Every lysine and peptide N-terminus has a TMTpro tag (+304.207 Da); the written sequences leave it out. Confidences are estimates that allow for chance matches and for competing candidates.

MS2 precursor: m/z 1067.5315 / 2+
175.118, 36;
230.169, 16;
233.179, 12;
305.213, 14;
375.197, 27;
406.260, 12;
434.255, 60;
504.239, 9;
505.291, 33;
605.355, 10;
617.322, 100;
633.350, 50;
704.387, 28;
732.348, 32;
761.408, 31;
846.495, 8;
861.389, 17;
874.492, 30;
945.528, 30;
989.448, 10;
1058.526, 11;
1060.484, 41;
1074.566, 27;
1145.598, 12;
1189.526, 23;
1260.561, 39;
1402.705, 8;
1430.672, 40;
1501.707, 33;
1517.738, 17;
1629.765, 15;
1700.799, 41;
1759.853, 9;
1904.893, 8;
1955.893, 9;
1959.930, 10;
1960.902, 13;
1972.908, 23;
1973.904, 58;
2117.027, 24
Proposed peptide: EAQAGLAEAQEDLEAER [very high, 99%]
Modified residues: only the fixed ones
Elemental formula: C82[13C]7H145N23[15N]2O35
Monoisotopic mass: 2133.0510 Da
Error: -1.2 ppm
From protein: Myosin-14 (Myh14, Q6URW6)
Measured neutral mass: 2133.048 Da
Stretches of unproven order: A15-E16
Fragment assignments:
175.118, 36 y1;
230.169, 16 unknown;
233.179, 12 unknown;
305.213, 14 whole tag;
375.197, 27 y3;
406.260, 12 a1;
434.255, 60 b1;
504.239, 9 y4;
505.291, 33 b2;
605.355, 10 a3;
617.322, 100 y5;
633.350, 50 b3;
704.387, 28 b4;
732.348, 32 y6;
761.408, 31 b5;
846.495, 8 a6;
861.389, 17 y7;
874.492, 30 b6;
945.528, 30 b7;
989.448, 10 y8;
1058.526, 11 precursor-H2O++;
1060.484, 41 y9;
1074.566, 27 b8;
1145.598, 12 b9;
1189.526, 23 y10;
1260.561, 39 y11;
1402.705, 8 b11;
1430.672, 40 y13;
1501.707, 33 y14;
1517.738, 17 b12;
1629.765, 15 y15;
1700.799, 41 y16;
1759.853, 9 b14;
1904.893, 8 unknown;
1955.893, 9 unknown;
1959.930, 10 b16;
1960.902, 13 unknown;
1972.908, 23 unknown;
1973.904, 58 unknown;
2117.027, 24 unknown

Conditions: Biological source: Mus musculus. Sample details: strain: C57BL/6J; genotype: wild type; mixed in run: ages 6, 15, 24 and 30 months. The protein sample was treated with trypsin for digestion. Acquired on Orbitrap Fusion Lumos.